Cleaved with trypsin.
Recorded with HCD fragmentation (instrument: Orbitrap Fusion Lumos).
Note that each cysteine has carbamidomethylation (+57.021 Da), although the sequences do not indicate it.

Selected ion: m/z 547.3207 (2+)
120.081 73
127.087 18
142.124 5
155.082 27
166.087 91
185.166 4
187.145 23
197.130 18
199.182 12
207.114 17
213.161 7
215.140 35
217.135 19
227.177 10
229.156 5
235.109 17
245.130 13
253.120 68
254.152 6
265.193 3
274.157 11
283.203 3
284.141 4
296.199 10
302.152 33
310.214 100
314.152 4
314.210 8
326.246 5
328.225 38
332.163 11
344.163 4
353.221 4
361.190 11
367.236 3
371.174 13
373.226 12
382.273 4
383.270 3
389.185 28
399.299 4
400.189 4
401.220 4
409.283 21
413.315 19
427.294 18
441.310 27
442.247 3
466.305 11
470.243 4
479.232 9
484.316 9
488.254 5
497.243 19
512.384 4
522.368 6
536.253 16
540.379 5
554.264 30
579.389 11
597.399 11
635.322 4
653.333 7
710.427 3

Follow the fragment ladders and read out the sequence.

In neutral form, the 2+ precursor at m/z 547.3207 has a mass of 1092.627 Da.

y ions read from the C-terminal end; the starting point is water plus a proton (19.018):
y1 166.087: +147.069 = F
y2 253.120: +87.033 = S
y3 400.189: +147.069 = F
y4 497.243: +97.054 = P
y5 554.264: +57.021 = G
y6 653.333: +99.069 = V
The whole peptide (MH+) lies 440.30 above the last y ion, matching an open gap

b series from the N-terminal end, starting value H+ (1.007):
b2 215.140: +214.133 = a gap (could be L/I + T, in either order)
b3 328.225: +113.085 = L/I
b4 441.310: +113.085 = L/I
b5 540.379: +99.069 = V
b6 597.399: +57.020 = G

Putting the steps together: [214.133]LLVGPFSF. This is not a full sequence. Any L could be I.

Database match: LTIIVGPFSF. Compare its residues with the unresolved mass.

Gap 214.133 -> LT (214.132)
Peptide mass: 1092.622 Da (calculated).

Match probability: 99%
Peak assignments: F immonium 120.081, int. GP-CO 127.087, int. GP 155.082, y1 166.087, int. IV-CO 185.166, a2 187.145, b2-H2O 197.130, int. II-CO 199.182, int. IV 213.161, b2 215.140, int. PF-CO 217.135, int. II 227.177, y2-H2O 235.109, int. PF 245.130, y2 253.120, int. VGP 254.152, int. GPF 302.152, b3-H2O 310.214, int. PFS-H2O 314.152, int. IIV 326.246, b3 328.225, int. PFS 332.163, int. IVGP 367.236, int. IIVG 383.270, int. GPFS 389.185, y3 400.189, int. VGPF 401.220, a4 413.315, int. TIIV 427.294, b4 441.310, y4-H2O 479.232, y4 497.243, a5 512.384, b5-H2O 522.368, y5-H2O 536.253, b5 540.379, y5 554.264, b6-H2O 579.389, b6 597.399, y6-H2O 635.322, y6 653.333